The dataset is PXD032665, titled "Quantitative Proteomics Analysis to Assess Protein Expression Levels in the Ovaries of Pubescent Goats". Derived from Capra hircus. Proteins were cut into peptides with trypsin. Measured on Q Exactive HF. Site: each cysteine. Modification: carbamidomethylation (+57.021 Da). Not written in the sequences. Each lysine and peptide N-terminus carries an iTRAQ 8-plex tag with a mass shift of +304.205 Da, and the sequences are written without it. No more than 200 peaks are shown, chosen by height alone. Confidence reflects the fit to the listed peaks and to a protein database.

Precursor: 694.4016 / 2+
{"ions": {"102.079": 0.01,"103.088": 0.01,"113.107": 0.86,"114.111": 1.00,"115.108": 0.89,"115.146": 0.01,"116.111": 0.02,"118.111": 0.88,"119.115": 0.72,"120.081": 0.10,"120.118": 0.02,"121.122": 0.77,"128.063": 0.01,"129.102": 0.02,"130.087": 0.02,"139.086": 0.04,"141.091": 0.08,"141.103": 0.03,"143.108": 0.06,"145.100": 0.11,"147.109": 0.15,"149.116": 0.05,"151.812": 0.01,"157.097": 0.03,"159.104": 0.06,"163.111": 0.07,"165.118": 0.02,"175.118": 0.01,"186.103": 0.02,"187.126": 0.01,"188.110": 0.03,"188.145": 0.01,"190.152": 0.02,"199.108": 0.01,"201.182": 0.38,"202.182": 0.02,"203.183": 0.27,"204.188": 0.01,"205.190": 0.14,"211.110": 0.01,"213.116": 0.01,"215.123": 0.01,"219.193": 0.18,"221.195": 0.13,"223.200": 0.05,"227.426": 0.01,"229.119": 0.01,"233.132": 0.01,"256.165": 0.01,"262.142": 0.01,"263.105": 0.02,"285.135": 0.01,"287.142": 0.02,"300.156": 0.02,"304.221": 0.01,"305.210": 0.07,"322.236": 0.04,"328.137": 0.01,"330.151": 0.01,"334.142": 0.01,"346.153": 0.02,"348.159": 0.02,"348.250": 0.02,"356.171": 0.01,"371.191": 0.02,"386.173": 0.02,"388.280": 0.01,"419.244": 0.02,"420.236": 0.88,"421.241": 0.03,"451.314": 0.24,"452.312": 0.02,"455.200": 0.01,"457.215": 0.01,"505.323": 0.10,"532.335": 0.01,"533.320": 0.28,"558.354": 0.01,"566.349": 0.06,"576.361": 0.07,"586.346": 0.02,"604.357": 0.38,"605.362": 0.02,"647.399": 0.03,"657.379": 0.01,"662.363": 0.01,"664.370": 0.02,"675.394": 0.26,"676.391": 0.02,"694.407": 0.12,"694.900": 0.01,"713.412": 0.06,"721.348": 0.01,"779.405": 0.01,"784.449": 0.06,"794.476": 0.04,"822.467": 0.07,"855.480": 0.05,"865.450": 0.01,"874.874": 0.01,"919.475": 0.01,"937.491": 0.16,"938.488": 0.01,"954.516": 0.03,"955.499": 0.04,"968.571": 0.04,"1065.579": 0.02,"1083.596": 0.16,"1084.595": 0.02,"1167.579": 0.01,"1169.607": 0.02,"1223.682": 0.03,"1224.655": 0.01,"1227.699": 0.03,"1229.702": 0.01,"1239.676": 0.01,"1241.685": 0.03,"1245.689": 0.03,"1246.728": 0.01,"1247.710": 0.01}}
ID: DLAAFDK (confidence 0.99)
Mass error: -5.9 ppm; Matched intensity: 72%; Backbone bonds with an ion: 6 of 6; Order taken from the database: none
Ion assignments: 451.314 y1, 566.349 y2, 713.412 y3, 784.449 y4, 855.480 y5, 968.571 y6, 420.236 b1, 533.320 b2, 604.357 b3, 675.394 b4, 822.467 b5, 937.491 b6, 419.244 y5-H2O++, 586.346 b3-H2O, 657.379 b4-H2O, 919.475 b6-H2O, 505.323 a2, 576.361 a3, 647.399 a4, 694.407 p++, 256.165 int(LAA), 305.210 intact tag, 113.107 reporter ion, 114.111 reporter ion, 115.108 reporter ion, 116.111 reporter ion, 118.111 reporter ion, 119.115 reporter ion, 120.118 reporter ion, 121.122 reporter ion, 421.241 b1 iso1, 605.362 b3 iso1, 676.391 b4 iso1, 938.488 b6 iso1